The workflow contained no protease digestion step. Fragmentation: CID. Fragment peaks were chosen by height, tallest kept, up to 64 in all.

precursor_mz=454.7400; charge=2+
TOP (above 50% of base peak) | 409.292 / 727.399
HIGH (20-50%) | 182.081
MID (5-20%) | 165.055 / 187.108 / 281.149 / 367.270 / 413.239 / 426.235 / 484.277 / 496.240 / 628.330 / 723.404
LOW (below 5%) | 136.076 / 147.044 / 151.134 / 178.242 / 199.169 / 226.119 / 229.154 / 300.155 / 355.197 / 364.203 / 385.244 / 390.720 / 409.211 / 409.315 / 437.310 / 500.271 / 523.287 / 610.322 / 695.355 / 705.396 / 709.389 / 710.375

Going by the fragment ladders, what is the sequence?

The precursor is at m/z 454.7400, its charge is 2+, and its neutral mass is 907.465 Da.

Reading from the C-terminal end, the y series starts at water plus a proton (19.018):
y1 182.081: +163.063 = Y
y2 281.149: +99.068 = V
y3 409.211: +128.062 = Q
y4 496.240: +87.029 = S
Delta mass, final y ion to intact peptide (MH+): 412.23 = a gap (residues unknown)

Start at 1.007 (a proton) and follow the b series from the N-terminus:
b? 300.155: +299.148 = a mass that would fit L/I + W
b? 413.239: +113.084 = L/I
b? 500.271: +87.032 = S
b? 628.330: +128.059 = Q
b? 727.399: +99.069 = V
Delta mass, final b ion to full peptide (MH+ minus water): 163.06 = Y

Combined: {299.148}LSQVY. These steps give only the mass of each gap. Any L could be I.

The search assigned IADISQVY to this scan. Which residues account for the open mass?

299.148: IAD, 299.148 by calculation
The peptide's calculated mass is 907.465 Da.

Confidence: 0.90
Runners-up: GEIIQSVY (0.10)
Matched peaks (top candidate):
imm(Y) 136.076
y1+ 182.081
y2+ 281.149
b3+ 300.155
a4+ 385.244
y3+ 409.211
b4+ 413.239
y4+ 496.240
b5+ 500.271
b6-H2O+ 610.322
b6+ 628.330
b7-H2O+ 709.389
b7-NH3+ 710.375
b7+ 727.399
Probably co-isolated: SLPQPSIPA (2+), giving y2+ 187.108, b4+ 426.235, y5+ 484.277, b5+ 523.287, b7+ 723.404